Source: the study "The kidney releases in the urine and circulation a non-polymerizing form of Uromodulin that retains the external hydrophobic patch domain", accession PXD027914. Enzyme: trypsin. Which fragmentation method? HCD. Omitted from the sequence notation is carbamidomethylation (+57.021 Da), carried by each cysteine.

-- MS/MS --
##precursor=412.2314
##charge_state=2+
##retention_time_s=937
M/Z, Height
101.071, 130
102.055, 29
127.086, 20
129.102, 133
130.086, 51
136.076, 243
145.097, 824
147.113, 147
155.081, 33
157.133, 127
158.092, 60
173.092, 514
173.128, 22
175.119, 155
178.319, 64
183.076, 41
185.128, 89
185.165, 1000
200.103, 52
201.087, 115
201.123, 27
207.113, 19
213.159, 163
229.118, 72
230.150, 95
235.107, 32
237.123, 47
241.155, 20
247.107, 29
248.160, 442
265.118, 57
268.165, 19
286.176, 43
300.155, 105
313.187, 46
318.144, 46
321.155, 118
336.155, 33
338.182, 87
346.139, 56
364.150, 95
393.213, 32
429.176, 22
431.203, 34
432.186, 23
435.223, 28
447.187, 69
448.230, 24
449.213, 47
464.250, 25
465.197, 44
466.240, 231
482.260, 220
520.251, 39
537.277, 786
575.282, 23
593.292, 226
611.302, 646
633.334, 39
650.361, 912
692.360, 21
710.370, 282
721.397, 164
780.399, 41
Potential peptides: {"LVEAYTK": "95%"}
Modified residues: none; Monoisotopic mass: 822.4487 Da; Precursor mass error: -0.6 ppm; Bond coverage: 5 of 6; Order taken from the database: A4-Y5
Peak identities: 102.055 [E immonium] | 129.102 [y1-H2O] | 130.086 [y1-NH3] | 136.076 [Y immonium] | 147.113 [y1] | 185.165 [a2] | 213.159 [b2] | 230.150 [y2-H2O] | 248.160 [y2] | 300.155 [int VEA] | 318.144 [int AYT-H2O] | 336.155 [int AYT] | 346.139 [int EAY-H2O] | 364.150 [int EAY] | 393.213 [y3-H2O] | 464.250 [y4-H2O] | 465.197 [int EAYT] | 482.260 [y4] | 593.292 [y5-H2O] | 611.302 [y5] | 692.360 [y6-H2O] | 710.370 [y6]
Probable second peptide in the scan: TALAQYR [z=2] - 173.092 [b2] | 175.119 [y1] | 286.176 [b3] | 338.182 [y2] | 466.240 [y3] | 537.277 [y4] | 650.361 [y5] | 721.397 [y6]